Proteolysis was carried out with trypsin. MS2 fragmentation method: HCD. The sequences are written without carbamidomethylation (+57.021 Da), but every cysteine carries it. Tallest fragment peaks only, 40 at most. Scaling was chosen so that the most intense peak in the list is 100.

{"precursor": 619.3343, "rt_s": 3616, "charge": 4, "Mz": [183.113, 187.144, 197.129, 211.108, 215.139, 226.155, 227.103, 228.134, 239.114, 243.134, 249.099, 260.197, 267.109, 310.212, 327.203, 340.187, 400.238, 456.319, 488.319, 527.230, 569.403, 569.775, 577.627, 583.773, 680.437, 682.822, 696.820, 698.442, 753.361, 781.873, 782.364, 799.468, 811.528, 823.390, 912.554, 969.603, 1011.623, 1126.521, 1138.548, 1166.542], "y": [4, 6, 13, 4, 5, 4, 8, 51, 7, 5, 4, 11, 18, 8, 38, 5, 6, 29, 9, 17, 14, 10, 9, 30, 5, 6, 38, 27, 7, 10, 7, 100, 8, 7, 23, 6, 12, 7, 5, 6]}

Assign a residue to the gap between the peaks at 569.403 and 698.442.
The two peaks differ by 129.039; this matches glutamate (E), residue mass 129.043.

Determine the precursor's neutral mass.
By the relation M = (m/z − 1.00728) × 4, M is 2473.308 Da.

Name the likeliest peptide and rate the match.
HEANTSRPCIPELGTIELPVIK
Probability: 99%

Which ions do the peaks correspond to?
TI-CO internal at 187.144 | PV internal at 197.129 | TI internal at 215.139 | PE internal at 227.103 | a2 at 239.114 | EL internal at 243.134 | b2-H2O at 249.099 | y2 at 260.197 | b2 at 267.109 | LPV internal at 310.212 | IPE internal at 340.187 | y4 at 456.319 | b9++ at 527.230 | y5 at 569.403 | b10++ at 583.773 | y6-H2O at 680.437 | b12++ at 696.820 | y6 at 698.442 | b13++ at 753.361 | b14++ at 781.873 | y7 at 811.528 | b15-H2O++ at 823.390 | y9 at 969.603 | a10 at 1138.548 | b10 at 1166.542

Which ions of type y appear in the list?
y2, y4, y5, y6, y7 and y9.

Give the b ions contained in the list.
b2, b9, b10, b12, b13 and b14.